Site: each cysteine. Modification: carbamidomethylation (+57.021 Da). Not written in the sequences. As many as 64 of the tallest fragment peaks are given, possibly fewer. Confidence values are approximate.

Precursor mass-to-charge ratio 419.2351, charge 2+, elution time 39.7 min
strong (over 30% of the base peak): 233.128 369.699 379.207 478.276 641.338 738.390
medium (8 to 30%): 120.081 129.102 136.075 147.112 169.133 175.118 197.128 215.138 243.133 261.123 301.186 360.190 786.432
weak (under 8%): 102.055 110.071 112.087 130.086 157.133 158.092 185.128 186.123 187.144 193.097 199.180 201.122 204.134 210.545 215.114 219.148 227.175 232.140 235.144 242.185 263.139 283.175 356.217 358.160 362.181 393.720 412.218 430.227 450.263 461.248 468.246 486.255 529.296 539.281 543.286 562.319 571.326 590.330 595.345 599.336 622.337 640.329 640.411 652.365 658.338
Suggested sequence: VPYVFGR 0.99
Modified residues: none
Chemical formula: C41H60N10O9
Precursor mass error: +1.4 ppm
Backbone bonds with an ion: 6 of 6
Protein match: Metalloendopeptidase (LOC116290533, A0A6P8HLG2)
Location: 145-151
Residues whose order the peaks leave open: none
Assignments: 175.118 is y1 | 232.140 is y2 | 379.207 is y3 | 478.276 is y4 | 641.338 is y5 | 738.390 is y6 | 369.699 is y6^2+ | 197.128 is b2 | 360.190 is b3 | 158.092 is y1-NH3 | 215.114 is y2-NH3 | 362.181 is y3-NH3 | 461.248 is y4-NH3 | 169.133 is a2 | 233.128 is int PY-CO | 235.144 is int YV-CO | 261.123 is int PY | 263.139 is int YV | 112.087 is imm R-NH3 | 120.081 is imm F | 136.075 is imm Y

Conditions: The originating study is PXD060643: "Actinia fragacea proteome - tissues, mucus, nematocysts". Derived from Actinia fragacea. Sample conditions: material: nematocysts; extract: SDT buffer protein extract, trypsin digest. Digested with trypsin. Instrument of acquisition: Q Exactive HF.